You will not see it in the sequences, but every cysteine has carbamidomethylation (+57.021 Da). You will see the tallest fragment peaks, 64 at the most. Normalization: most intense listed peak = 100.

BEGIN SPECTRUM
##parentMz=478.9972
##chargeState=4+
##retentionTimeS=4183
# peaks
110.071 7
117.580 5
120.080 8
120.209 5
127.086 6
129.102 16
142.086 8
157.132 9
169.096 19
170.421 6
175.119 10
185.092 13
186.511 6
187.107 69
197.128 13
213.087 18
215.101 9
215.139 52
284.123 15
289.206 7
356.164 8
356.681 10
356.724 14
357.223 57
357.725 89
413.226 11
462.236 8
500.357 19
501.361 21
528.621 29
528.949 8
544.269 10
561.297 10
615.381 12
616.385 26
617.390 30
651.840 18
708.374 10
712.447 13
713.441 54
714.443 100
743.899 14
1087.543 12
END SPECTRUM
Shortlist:
* DVDPAISKFDIHDELAK (confidence 0.99)
Modified residues: none | Theoretical neutral mass: 1911.9578 Da | Matched intensity: 28% | Cleavages seen: 8 of 16 | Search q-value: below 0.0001 | Protein's organism: Toxoplasma gondii | Neutral mass: 1911.960 Da | Order not fixed by the main ion series: D1-V2, S7-K8, F9-D10, H12-K17
Peak labels:
| m/z | ion |
|---|---|
| 356.681 | y_6++ |
| 413.226 | y_7++ |
| 1087.543 | y_9 |
| 544.269 | y_9++ |
| 651.840 | y_11++ |
| 708.374 | y_12++ |
| 743.899 | y_13++ |
| 528.621 | y_14+++ |
| 215.101 | b_2 |
| 129.102 | y_1-H2O |
| 462.236 | y_8-NH3++ |
| 187.107 | a_2 |
| 284.123 | int. DPA |
| 110.071 | Imm-H |
| 120.080 | Imm-F |

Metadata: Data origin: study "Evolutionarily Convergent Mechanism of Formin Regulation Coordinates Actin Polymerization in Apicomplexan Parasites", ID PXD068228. Sample: Toxoplasma gondii ME49. Recorded for this sample: strain: ME49; extract: in-gel tryptic digest. Digestion was done with trypsin. Data acquired on Orbitrap Eclipse.